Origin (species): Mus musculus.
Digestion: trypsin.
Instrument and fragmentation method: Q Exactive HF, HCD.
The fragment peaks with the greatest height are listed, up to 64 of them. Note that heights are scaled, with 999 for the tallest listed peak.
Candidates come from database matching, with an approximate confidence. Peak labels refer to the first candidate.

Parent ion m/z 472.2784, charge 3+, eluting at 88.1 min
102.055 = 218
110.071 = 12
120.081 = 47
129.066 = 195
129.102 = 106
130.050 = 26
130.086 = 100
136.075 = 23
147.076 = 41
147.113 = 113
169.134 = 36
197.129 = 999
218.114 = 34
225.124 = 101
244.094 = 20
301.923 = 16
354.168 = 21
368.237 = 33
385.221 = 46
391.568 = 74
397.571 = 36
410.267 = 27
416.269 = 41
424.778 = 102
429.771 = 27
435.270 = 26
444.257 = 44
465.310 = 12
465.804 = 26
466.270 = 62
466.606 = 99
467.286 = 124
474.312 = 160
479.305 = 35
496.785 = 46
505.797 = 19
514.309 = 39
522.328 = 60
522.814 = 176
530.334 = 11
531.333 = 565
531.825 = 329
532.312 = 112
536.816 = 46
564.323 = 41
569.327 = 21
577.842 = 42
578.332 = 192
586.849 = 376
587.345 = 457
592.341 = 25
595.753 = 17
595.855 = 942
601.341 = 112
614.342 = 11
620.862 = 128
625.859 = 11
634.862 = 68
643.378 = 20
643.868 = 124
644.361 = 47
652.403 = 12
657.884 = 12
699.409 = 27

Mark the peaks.
102.06 immonium E; 129.10 y1-H2O+; 130.09 y1-NH3+; 136.08 immonium Y; 147.11 y1+; 197.13 a2+; 225.12 b2+; 244.09 int(EN); 354.17 b3+; 368.24 y5++; 397.57 y9+++; 416.27 y6-NH3++; 424.78 y6++; 435.27 y10+++; 466.27 precursor-H2O+++; 466.61 precursor-NH3+++; 474.31 y7++; 496.79 b8++; 531.33 y8++; 586.85 y9-H2O++; 587.35 y9-NH3++; 595.86 y9++; 625.86 b10-H2O++; 634.86 b10++; 652.40 y10++

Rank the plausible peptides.
* [Gln->pyro-Glu]-QIENVLRRYIK: 99%